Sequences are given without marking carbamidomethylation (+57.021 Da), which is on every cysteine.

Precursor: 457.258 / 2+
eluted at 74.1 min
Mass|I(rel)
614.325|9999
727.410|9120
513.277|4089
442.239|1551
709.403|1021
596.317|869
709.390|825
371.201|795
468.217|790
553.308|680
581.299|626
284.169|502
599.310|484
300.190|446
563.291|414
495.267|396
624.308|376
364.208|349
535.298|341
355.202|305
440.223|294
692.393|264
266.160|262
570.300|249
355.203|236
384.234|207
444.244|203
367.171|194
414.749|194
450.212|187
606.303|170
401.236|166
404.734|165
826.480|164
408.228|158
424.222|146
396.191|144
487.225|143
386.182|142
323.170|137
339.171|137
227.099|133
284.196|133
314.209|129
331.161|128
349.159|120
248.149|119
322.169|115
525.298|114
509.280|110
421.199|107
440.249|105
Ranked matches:
- SVLTAASHK - very high
Elemental formula: C39H68N12O13
Calculated mass: 912.5029 Da
Matched intensity: 79%
Bond coverage: 7 of 8
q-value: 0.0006
Protein match: RagB/SusD domain protein (Fjoh_0404, A5FMX2)
Protein's organism: Flavobacterium johnsoniae
Precursor neutral mass: 912.501 Da
Termini: one end was not made by the enzyme
Marked peaks: 284.169 (y2) | 371.201 (y3) | 442.239 (y4) | 513.277 (y5) | 614.325 (y6) | 727.410 (y7) | 364.208 (y7^2) | 826.480 (y8) | 300.190 (b3) | 401.236 (b4) | 266.160 (y2-18) | 424.222 (y4-18) | 495.267 (y5-18) | 596.317 (y6-18) | 709.403 (y7-18) | 355.203 (y7-18^2) | 404.734 (y8-18^2) | 525.298 (b6-18) | 314.209 (int VLT) | 331.161 (int TAAS) | 367.171 (int AASH)

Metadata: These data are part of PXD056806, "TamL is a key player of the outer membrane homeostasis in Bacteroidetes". Sample origin: Flavobacterium johnsoniae. The sample: medium: CYE medium. Peptides were generated by digestion with trypsin. Instrument of acquisition: timsTOF Pro.